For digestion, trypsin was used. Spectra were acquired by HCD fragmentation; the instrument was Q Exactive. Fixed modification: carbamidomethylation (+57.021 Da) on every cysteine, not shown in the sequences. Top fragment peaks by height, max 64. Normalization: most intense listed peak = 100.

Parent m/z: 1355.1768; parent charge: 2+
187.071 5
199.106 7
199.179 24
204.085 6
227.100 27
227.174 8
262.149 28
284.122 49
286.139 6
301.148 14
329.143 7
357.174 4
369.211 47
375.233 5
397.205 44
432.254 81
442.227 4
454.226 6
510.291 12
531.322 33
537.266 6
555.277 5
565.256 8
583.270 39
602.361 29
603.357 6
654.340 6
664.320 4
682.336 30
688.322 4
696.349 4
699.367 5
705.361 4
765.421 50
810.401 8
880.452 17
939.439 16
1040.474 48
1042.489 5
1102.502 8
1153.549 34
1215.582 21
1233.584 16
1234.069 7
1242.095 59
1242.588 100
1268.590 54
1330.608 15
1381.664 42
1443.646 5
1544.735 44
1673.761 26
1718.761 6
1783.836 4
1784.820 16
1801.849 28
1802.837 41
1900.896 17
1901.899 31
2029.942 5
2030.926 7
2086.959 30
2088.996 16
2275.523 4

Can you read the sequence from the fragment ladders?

For precursor m/z 1355.1768 and charge 2+: neutral mass 2708.339 Da.

y series, read from the C-terminus, beginning at water plus a proton (19.018):
y2 262.149: +243.131 = maybe D + K, or R + S; order not shown
y3 375.233: +113.084 = L/I
y4 432.254: +57.021 = G
y5 531.322: +99.068 = V
y6 602.361: +71.039 = A
y7 765.421: +163.060 = Y
y8 880.452: +115.031 = D
y9 1040.474: +160.022 = C(+57.02)
y10 1153.549: +113.075 = L/I
y11 1268.590: +115.041 = D
y12 1381.664: +113.074 = L/I
y13 1544.735: +163.071 = Y
y14 1673.761: +129.026 = E
y16 1900.896: +227.135 = maybe A + R, or L/I + N, or Q + V; order not shown
y17 2029.942: +129.046 = E
y18 2086.959: +57.017 = G
The last y ion falls 622.39 short of MH+, which corresponds to residues not identified by this step

b ladder from the N-terminus, baseline proton = 1.007:
b2 227.174: +226.167 = a mass that would fit L/I + L/I
b ion 510.291: +283.117 = maybe P + W; order not shown

From b 510.291, y 2086.959 and the neutral mass: 113.10 = L/I

Result: {226.167}{283.117}LGE{227.135}EYLDLCDYAVGL{243.131}, incomplete where a mass is shown. Leu and Ile weigh the same, so both are written L.

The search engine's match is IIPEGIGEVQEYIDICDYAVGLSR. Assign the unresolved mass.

226.167: II, 226.168 by calculation
283.117: PEG, 283.117 by calculation
227.135: VQ, 227.127 by calculation
243.131: SR, 243.133 by calculation
Calculated mass 2708.337 Da; observed 2708.339 Da.

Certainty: 99%
Ion assignments: 187.071 EG internal; 199.106 PE-CO internal; 199.179 a(2); 227.100 PE internal; 227.174 b(2); 262.149 y(2); 284.122 PEG internal; 286.139 GEV internal; 357.174 EVQ internal; 375.233 y(3); 397.205 IPEG internal; 432.254 y(4); 454.226 PEGIG internal; 510.291 b(5); 531.322 y(5); 583.270 PEGIGE internal; 602.361 y(6); 682.336 y(12)-H2O(2+); 765.421 y(7); 880.452 y(8); 1040.474 y(9); 1153.549 y(10); 1233.584 y(22)-NH3(2+); 1242.095 y(22)(2+); 1242.588 y(22)(2+) iso1; 1268.590 y(11); 1381.664 y(12); 1544.735 y(13); 1673.761 y(14); 1783.836 y(15)-H2O; 1784.820 y(15)-NH3; 1801.849 y(15); 1900.896 y(16); 1901.899 y(16) iso1; 2029.942 y(17); 2086.959 y(18)